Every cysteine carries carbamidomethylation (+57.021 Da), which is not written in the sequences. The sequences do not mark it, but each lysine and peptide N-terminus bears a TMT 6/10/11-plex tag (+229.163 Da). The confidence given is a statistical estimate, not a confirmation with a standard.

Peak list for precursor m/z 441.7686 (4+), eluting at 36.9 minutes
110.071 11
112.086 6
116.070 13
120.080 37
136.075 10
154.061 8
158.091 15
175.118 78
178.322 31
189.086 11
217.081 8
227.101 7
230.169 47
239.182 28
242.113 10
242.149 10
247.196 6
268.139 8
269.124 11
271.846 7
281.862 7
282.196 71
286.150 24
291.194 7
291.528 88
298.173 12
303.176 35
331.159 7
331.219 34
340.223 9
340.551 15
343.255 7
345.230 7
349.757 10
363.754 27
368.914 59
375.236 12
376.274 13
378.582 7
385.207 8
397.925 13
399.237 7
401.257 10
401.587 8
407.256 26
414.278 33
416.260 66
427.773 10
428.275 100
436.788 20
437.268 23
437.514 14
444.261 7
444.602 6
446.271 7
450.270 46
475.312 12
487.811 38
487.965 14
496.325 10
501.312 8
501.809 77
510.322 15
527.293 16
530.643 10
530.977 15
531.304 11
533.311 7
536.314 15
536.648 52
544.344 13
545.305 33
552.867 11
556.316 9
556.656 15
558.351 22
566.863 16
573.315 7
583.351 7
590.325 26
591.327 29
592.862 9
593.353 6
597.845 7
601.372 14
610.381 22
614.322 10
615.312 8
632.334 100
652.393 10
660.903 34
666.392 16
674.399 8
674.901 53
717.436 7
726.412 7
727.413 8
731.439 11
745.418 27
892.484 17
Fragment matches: 175.118: y1 +R, 303.176: y2 +Q, 416.260: y3 +L, 545.305: y4 +E, 632.334: y5 +S, 745.418: y6 +L, 892.484: y7 +F, 436.788: b3++ +RKE, 291.528: b3+++, 510.322: b4++ +F, 340.551: b4+++, 566.863: b5++ +L, 610.381: b6++ +S, 407.256: b6+++, 674.901: b7++ +E, 450.270: b7+++, 731.439: b8++ +L, 487.965: b8+++, 158.091: y1-NH3, 286.150: y2-NH3, 399.237: y3-NH3, 527.293: y4-H2O, 614.322: y5-H2O, 615.312: y5-NH3, 727.413: y6-H2O, 363.754: b2-NH3++, 428.275: b3-NH3++, 501.312: b4-H2O++, 501.809: b4-NH3++, 558.351: b5-NH3++, 601.372: b6-H2O++, 666.392: b7-NH3++, 437.268: p-H2O++++, 437.514: p-NH3++++, 189.086: int. SE-CO, 217.081: int. SE, 242.149: int. LQ, 112.086: imm R-NH3, 120.080: imm F, 230.169: whole tag
Suggested sequence: RKEFLSELQR
Reliability: 99%
Formula: C73[13C]8H136N20[15N]2O21
Calculated mass: 1763.0459 Da
Precursor mass error: -0.4 ppm
Share of listed intensity explained: 57%
Species: Homo sapiens
Observed mass: 1763.045 Da
Order not shown by the fragments: R1-E3

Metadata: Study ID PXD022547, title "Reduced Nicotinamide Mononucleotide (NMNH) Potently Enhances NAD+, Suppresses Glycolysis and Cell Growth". Species of origin: Homo sapiens. Sample details: material: cultured cells. Proteins were proteolysed with trypsin. Acquisition details: instrument Orbitrap Fusion Lumos, fragmentation HCD.